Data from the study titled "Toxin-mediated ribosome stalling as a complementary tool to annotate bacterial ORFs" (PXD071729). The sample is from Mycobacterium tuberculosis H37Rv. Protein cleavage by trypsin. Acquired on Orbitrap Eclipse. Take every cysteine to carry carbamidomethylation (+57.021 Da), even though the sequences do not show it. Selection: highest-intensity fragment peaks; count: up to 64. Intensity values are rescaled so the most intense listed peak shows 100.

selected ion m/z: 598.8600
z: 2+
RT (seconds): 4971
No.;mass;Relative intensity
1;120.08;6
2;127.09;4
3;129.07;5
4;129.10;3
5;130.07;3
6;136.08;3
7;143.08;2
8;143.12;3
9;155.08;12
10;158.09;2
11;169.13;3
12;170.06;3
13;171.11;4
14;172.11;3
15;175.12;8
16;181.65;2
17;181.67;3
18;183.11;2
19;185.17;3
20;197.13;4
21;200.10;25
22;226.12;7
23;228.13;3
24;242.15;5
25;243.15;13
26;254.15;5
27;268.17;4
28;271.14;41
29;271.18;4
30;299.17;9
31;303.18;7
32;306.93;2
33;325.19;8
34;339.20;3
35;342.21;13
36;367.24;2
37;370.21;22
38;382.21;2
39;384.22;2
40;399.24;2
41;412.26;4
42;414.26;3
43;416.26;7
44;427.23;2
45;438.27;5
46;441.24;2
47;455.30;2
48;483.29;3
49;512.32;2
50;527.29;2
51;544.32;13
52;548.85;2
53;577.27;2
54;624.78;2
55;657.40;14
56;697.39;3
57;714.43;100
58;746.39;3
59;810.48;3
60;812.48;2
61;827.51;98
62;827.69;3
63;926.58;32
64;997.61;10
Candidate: GAAAVIGLQLGAR, confident, 99%
PTMs: none
Explained intensity: 79%
Bond coverage: 10 of 12
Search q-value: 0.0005
Source protein: 3-oxoacyl-[acyl-carrier-protein] synthase 1 (kasA, P9WQD9)
Taxon: Mycobacterium tuberculosis
Termini: one end was not made by the enzyme
Identified fragments:
y7: 714.43
y8: 827.51
b4: 271.14
y9: 926.58
b3: 200.10
b5: 370.21
y6: 657.40
a5: 342.21
y5: 544.32
a4: 243.15
y10: 997.61
internal GLQ: 299.17
y1: 175.12
y3: 303.18
y4: 416.26
internal LQ: 242.15
b2: 129.07
internal IGLQ: 412.26
internal AV: 171.11
internal AV-CO: 143.12
y8²⁺: 414.26
b6: 483.29
y8-NH3: 810.48
a3: 172.11
y1-NH3: 158.09
internal AA: 143.08
y5-NH3: 527.29
y4-NH3: 399.24